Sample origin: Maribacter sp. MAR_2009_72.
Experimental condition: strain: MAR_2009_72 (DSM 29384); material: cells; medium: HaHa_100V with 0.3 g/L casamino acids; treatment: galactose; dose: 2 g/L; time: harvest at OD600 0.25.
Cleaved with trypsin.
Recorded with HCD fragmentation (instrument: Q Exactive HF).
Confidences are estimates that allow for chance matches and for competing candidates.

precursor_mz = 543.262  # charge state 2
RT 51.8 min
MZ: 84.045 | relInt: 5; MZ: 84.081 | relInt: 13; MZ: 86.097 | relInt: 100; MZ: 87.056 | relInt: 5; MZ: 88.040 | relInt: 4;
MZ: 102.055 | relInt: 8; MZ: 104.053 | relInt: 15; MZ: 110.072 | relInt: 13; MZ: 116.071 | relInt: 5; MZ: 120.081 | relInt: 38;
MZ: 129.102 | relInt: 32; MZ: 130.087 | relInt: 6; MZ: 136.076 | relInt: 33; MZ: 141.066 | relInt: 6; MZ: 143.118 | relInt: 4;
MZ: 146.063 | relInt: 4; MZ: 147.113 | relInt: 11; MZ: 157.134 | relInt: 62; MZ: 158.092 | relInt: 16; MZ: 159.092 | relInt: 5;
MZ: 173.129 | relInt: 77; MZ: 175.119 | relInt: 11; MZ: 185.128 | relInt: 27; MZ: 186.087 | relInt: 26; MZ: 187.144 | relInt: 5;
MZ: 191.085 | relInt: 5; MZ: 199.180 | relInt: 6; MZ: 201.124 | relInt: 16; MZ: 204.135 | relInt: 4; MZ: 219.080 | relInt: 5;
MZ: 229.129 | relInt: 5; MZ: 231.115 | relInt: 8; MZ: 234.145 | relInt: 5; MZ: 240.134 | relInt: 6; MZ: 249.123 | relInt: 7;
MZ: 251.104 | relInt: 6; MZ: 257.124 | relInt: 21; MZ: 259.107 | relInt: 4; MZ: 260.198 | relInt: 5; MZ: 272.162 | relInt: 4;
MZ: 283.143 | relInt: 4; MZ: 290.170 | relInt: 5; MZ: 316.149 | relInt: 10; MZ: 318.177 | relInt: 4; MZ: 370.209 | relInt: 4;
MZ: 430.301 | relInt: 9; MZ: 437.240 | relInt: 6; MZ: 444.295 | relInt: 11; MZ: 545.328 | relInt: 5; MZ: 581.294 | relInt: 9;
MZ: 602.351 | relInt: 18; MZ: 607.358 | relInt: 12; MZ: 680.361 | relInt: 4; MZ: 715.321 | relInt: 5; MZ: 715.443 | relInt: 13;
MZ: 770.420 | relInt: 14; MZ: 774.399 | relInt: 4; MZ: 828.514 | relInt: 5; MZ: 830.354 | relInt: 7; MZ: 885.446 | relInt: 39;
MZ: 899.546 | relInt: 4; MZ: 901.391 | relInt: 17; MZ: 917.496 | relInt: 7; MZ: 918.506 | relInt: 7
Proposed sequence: ALADYDFE[Methyl]K
Certainty: likely
Peaks accounted for: 147.113 -> y1 | 290.170 -> y2 | 437.240 -> y3 | 715.321 -> y5 | 830.354 -> y6 | 901.391 -> y7 | 185.128 -> b2 | 129.102 -> y1-H2O | 130.087 -> y1-NH3 | 272.162 -> y2-H2O | 157.134 -> a2 | 84.081 -> Imm-K-NH3 | 86.097 -> Imm-L/I | 88.040 -> Imm-D | 120.081 -> Imm-F | 136.076 -> Imm-Y